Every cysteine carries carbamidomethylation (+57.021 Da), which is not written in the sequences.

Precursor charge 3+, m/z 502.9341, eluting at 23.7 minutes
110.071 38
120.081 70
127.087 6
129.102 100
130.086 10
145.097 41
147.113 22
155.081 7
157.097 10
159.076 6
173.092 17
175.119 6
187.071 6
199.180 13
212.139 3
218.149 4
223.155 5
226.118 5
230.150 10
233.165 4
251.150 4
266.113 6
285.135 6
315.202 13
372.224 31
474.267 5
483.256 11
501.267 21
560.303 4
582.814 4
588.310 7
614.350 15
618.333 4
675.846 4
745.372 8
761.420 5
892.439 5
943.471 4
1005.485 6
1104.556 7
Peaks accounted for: 147.113 is y1 +K, 218.149 is y2 +A, 315.202 is y3 +P, 372.224 is y4 +G, 501.267 is y5 +E, 614.350 is y6 +L, 761.420 is y7 +F, 1005.485 is y9 +DE, 1104.556 is y10 +V, 173.092 is b2 +TA, 745.372 is b7, 892.439 is b8 +F, 129.102 is y1-H2O, 130.086 is y1-NH3, 483.256 is y5-H2O, 155.081 is b2-H2O, 145.097 is a2, 159.076 is int. EG-CO, 187.071 is int. EG, 212.139 is int. TK-H2O, 226.118 is int. GPA, 230.150 is int. TK, 120.081 is imm(F)
Matches: {"TATKVDEFLEGPAK selected as M+1": "90%"}
Chemical formula: C67H108N16O23 | Calculated mass: 1504.7773 Da | Cleavages seen: 10 of 13

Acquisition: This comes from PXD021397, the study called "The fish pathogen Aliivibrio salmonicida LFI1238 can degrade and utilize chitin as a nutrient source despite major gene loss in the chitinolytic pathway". Taxon: Aliivibrio salmonicida LFI1238. The sample: strain: LFI1238; medium: minimal medium with 1% beta-chitin as sole carbon source; time: mid-exponential phase. The peptides result from digestion with trypsin. Acquisition: HCD on Q Exactive.